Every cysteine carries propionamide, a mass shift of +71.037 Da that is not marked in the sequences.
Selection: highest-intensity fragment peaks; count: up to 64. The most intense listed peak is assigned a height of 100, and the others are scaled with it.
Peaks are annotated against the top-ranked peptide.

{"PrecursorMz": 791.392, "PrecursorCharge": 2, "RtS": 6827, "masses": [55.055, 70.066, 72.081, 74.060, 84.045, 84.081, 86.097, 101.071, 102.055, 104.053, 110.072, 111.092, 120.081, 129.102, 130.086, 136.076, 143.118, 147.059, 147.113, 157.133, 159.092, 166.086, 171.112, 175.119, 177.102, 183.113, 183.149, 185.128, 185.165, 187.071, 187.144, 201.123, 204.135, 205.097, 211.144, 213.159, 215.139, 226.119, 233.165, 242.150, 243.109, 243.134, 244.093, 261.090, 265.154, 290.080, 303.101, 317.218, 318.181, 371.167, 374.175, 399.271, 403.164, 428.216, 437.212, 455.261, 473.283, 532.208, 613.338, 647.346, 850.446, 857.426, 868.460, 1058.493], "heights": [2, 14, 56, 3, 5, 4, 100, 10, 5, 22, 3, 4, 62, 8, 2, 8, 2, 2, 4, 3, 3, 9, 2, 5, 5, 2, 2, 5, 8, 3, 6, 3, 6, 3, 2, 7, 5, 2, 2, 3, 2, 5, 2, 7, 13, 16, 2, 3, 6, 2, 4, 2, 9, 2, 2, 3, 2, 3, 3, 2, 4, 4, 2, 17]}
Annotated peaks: 147.11 -> y1 +K; 204.14 -> y2 +G; 317.22 -> y3 +L; 290.08 -> b2 +(carb)-DM; 403.16 -> b3 +L; 532.21 -> b4 +E; 129.10 -> y1-H2O; 130.09 -> y1-NH3; 242.15 -> internal AGI; 374.18 -> internal MLE; 74.06 -> immonium T; 84.05 -> immonium E-H2O; 84.08 -> immonium K-NH3; 86.10 -> immonium L/I; 102.06 -> immonium E; 104.05 -> immonium M; 136.08 -> immonium Y
Interpretation: (carb)-DMLEAGILDTYLGK
Reliability: doubtful, 30%
Runners-up: none of these (leaning, 70%)
Precursor neutral mass: 1580.769 Da

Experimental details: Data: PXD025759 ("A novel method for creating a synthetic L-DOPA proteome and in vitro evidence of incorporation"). The material is from Homo sapiens. Recorded for this sample: strain: SH-SY5Y; material: cell lysate tryptic digest (pooled, untreated cells); treatment: none (unconverted control digest); dose: none. The sample was digested using trypsin. Acquisition was done on Q Exactive.